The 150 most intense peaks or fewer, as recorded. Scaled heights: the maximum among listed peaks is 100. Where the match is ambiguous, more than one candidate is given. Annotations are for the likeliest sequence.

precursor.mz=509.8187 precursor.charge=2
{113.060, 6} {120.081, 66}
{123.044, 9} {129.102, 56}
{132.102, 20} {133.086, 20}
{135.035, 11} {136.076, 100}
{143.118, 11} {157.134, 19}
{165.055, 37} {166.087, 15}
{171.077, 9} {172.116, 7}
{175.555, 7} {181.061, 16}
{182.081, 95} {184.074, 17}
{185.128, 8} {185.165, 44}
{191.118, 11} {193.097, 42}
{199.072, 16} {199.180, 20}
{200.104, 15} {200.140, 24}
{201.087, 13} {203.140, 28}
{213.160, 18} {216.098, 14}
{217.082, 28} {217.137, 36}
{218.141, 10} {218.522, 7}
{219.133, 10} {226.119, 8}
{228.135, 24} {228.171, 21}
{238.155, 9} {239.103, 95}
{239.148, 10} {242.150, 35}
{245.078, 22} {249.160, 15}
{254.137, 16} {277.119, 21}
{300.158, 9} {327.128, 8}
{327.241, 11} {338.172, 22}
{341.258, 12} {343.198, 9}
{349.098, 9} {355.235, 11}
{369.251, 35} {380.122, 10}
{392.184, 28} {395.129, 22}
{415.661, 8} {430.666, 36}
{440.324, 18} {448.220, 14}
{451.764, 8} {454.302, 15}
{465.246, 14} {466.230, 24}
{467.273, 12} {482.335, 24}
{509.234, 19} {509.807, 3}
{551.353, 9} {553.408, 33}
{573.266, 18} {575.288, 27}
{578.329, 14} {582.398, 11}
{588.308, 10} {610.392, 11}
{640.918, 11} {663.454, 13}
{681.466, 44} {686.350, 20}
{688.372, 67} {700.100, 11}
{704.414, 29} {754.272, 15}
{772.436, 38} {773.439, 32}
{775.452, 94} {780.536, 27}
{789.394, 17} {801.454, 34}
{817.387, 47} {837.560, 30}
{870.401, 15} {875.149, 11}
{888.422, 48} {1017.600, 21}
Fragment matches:
ion	m/z
y1	182.081
y2	239.103
y3	338.172
y4	466.230
b2	228.171
b3	327.241
b4	440.324
b5	553.408
b6	681.466
b7	780.536
b8	837.560
y4-H2O	448.220
b6-H2O	663.454
KVL internal	341.258
LIQ internal	355.235
VLIQ internal	454.302
Imm-Y	136.076
Potential peptides:
  VKVLIQVGY (high)
PTMs: none
Precursor error: +0.6 ppm
Intensity explained: 26%
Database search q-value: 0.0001
Precursor neutral mass: 1017.623 Da
Order not shown by the fragments: V1-K2

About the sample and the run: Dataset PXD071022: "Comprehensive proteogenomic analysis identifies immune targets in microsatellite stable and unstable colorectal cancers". The material is from Homo sapiens. Recorded for this sample: material: primary tumor tissue (colon); clinical group: colorectal adenocarcinoma; extract: HLA class I peptides (W6/32 immunoprecipitation). Digestion: none; peptides measured without protease treatment. The experiment used Orbitrap Ascend as its mass spectrometer.